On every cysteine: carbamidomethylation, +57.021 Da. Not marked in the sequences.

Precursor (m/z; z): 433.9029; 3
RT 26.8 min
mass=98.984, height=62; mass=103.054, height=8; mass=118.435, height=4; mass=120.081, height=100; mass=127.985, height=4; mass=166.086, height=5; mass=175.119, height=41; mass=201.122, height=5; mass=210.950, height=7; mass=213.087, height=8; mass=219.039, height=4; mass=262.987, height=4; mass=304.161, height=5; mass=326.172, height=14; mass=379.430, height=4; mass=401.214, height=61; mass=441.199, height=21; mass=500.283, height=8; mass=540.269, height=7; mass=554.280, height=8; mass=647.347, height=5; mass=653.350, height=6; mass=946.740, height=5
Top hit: IPDLDVFVPER
Assignment confidence: very high, 99%
Also possible: none in contention
Modified residues: none; Elemental formula: C60H94N14O18; Error: -0.1 ppm; Share of listed intensity explained: 72%; Protein: Signal recognition particle protein (ffh, P56005); Taxon: Helicobacter pylori; Neutral mass: 1298.687 Da; Order taken from the database: I1-D3, L4-D5
Matched peaks:
y1 175.119
y2 304.161
y3 401.214
y4 500.283
y5 647.347
b3 326.172
b5 554.280
b6 653.350
int(PD) 213.087
int(PDLD) 441.199
int(PDLDV) 540.269
imm(F) 120.081

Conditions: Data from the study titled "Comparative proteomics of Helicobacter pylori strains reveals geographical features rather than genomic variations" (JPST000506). Conditions of this sample: organism: Helicobacter pylori. The protease used was trypsin.